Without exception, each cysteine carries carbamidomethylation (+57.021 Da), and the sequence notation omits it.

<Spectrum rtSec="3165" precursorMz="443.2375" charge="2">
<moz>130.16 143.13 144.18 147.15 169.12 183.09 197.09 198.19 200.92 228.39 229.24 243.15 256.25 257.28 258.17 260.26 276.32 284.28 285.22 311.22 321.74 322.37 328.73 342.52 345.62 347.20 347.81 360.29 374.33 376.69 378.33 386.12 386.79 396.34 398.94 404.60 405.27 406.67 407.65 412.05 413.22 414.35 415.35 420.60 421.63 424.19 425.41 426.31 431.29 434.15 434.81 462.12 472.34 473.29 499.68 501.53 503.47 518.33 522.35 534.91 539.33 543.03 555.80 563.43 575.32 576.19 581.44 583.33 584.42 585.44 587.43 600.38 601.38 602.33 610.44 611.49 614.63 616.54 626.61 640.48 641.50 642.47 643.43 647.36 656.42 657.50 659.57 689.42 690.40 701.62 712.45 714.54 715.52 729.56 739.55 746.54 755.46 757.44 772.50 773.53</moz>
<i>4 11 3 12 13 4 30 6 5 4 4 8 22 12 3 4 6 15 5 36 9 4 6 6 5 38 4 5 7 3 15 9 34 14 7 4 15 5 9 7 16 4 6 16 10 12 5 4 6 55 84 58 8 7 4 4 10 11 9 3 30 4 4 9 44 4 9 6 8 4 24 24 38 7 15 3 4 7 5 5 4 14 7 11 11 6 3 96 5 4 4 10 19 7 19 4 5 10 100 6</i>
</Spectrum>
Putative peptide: [Delta:H(2)C(2)]-LGNLDAEK
Confidence in the match: 0.60
Observed mass: 884.460 Da
Assigned peaks: y1-17 (130.16), y1 (147.15), a2 (169.12), b2 (197.09), y2 (276.32), b3 (311.22), y3 (347.20), a4 (396.34), b4 (424.19), precursor-18(2+) (434.15), y4 (462.12), b5-17 (522.35), b5 (539.33), y5 (575.32), y5 iso1 (576.19), b6 (610.44), b6 iso1 (611.49), y6 (689.42), y6 iso1 (690.40), b7 (739.55)

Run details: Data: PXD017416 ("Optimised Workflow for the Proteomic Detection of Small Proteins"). Organism: Bacillus subtilis subsp. subtilis str. 168. Experimental condition: strain: 168 trp+; material: cells; extract: trypsin digest; method: LTQ Orbitrap Elite, CID. The proteins were cleaved with trypsin. Fragmentation mode: CID. MS2 resolution: low (0.5 m/z tolerance).